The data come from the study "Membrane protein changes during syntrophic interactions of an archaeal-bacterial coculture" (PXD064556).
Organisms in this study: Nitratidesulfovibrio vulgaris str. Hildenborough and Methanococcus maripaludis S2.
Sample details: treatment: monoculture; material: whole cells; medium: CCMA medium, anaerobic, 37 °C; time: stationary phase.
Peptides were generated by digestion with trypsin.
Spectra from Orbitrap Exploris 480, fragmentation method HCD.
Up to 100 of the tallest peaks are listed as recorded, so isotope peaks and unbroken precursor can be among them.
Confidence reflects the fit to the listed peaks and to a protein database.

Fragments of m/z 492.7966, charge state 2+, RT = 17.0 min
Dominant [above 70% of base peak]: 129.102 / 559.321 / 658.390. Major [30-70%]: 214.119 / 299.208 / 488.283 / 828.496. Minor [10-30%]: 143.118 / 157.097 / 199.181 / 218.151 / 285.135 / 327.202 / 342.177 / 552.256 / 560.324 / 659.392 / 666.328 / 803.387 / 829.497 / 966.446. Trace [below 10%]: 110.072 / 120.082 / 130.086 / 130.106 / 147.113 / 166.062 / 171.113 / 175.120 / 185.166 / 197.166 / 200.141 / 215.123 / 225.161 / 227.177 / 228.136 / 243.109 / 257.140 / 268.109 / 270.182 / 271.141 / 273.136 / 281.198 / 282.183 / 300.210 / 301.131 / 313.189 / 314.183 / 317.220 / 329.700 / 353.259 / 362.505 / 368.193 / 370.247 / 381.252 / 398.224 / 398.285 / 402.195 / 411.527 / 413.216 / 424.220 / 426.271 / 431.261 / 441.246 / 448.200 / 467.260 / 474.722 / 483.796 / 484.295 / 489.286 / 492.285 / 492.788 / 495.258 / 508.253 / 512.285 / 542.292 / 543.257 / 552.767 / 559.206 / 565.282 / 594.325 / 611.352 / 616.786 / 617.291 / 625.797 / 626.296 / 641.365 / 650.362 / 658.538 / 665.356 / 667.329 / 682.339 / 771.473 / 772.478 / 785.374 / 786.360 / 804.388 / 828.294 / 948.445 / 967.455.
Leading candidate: GVGLVAGNVAK
Assignment confidence: firm, 99%
Modified residues: none | Molecular formula: C43H77N13O13 | Share of listed intensity explained: 68% | Cleavages seen: 9 of 10 | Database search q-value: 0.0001 | Observed mass: 983.579 Da
Peak labels: 658.39 is y7+; 559.32 is y6+; 129.10 is a2+; 828.50 is y9+; 214.12 is b3+; 488.28 is y5+; 299.21 is y3-H2O+; 157.10 is b2+; 829.50 is y9+ isotope; 659.39 is y7+ isotope; 143.12 is int. GL-CO; 327.20 is b4+; 342.18 is int. VAGN; 560.32 is y6+ isotope; 218.15 is y2+; 483.80 is precursor-H2O++; 171.11 is int. GL; 771.47 is y8+; 484.30 is precursor-H2O++ isotope; 270.18 is int. VGL; 243.11 is int. AGN; 329.70 is y7++; 147.11 is y1+; 317.22 is y3+; 431.26 is y4+; 426.27 is b5+; 489.29 is y5+ isotope; 271.14 is int. GNV; 650.36 is b8-H2O+; 300.21 is y3-H2O+ isotope; 542.29 is y6-NH3+; 215.12 is b3+ isotope; 228.14 is int. VAG; 772.48 is y8+ isotope; 200.14 is y2-H2O+; 130.09 is y1-NH3+; 130.11 is a2+ isotope; 641.37 is y7-NH3+
Likely also present: IIFHYHTGTMTR, 3+, precursor 492.92. Ions: 175.12 is y1+; 227.18 is b2+; 508.25 is y4+; 565.28 is y5+; 666.33 is y6+; 803.39 is y7+; 966.45 is y8+